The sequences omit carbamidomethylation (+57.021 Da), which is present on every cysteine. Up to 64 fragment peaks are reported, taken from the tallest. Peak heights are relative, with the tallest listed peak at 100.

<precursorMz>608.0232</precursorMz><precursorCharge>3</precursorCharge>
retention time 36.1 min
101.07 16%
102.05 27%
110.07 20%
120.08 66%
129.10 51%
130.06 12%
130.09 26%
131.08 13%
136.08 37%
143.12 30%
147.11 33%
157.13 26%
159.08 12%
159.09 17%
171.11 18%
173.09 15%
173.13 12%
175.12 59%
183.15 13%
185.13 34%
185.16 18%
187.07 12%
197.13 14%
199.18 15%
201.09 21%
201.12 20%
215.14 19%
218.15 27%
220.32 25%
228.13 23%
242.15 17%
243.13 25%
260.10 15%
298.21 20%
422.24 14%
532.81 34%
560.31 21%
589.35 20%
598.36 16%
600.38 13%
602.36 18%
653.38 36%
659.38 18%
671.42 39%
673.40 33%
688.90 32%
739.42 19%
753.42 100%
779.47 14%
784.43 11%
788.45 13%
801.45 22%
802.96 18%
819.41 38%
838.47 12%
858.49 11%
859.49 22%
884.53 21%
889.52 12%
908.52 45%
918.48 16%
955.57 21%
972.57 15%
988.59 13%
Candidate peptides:
1. LRPELLGEIQADVAK[Methyl]R | 0.20
2. LRPELLGEIQAD[Methyl]VAKR | 0.20
Peak assignments for the leading candidate: b14(2+) at 753.42; y1 at 175.12; b8 at 908.52; y6 at 673.40; immonium E at 102.05; y7 at 801.45; y5 at 602.36; immonium Q at 101.07; b7 at 779.47; y7-17 at 784.43

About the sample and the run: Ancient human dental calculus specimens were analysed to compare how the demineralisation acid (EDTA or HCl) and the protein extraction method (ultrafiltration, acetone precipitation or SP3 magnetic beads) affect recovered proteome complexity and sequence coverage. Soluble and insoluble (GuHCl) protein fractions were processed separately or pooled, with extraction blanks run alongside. Experimental condition: organism: Homo sapiens; material: ancient dental calculus; protein fraction: insoluble (GuHCl). Cleavage enzyme: trypsin.